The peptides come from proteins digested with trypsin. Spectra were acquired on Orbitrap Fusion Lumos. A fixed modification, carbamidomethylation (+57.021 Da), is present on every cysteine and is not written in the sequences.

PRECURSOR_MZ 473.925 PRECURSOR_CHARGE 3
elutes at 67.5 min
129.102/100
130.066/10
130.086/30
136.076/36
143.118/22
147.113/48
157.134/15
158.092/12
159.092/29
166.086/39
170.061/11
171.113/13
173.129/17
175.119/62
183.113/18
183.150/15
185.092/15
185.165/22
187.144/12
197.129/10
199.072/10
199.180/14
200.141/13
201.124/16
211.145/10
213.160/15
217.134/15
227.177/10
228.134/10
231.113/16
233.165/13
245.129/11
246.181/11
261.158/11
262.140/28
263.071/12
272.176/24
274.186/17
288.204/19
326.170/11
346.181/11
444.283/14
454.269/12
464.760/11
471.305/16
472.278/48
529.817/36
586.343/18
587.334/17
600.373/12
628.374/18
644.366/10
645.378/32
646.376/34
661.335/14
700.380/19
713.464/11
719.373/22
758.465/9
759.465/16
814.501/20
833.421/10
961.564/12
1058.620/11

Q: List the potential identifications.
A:
- VM[Oxidation]DPFTLKPIDK	very high

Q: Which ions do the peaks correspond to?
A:
* 147.113 = y1 +K
* 262.140 = y2 +D
* 472.278 = y4 +PI
* 600.373 = y5 +K
* 713.464 = y6 +L
* 814.501 = y7 +T
* 961.564 = y8 +F
* 1058.620 = y9 +P
* 529.817 = y9++
* 587.334 = y10++ +D
* 129.102 = y1-H2O
* 130.086 = y1-NH3
* 454.269 = y4-H2O
* 183.113 = b2-CH4SO
* 326.170 = internal PID

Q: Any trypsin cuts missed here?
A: There are none.

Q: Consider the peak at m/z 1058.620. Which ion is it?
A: Peak m/z 1058.620 -> y9: the last 9 residues (PFTLKPIDK), charge 1+.

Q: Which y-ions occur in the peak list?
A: y1, y2, y4, y5, y6, y7, y8, y9 and y10.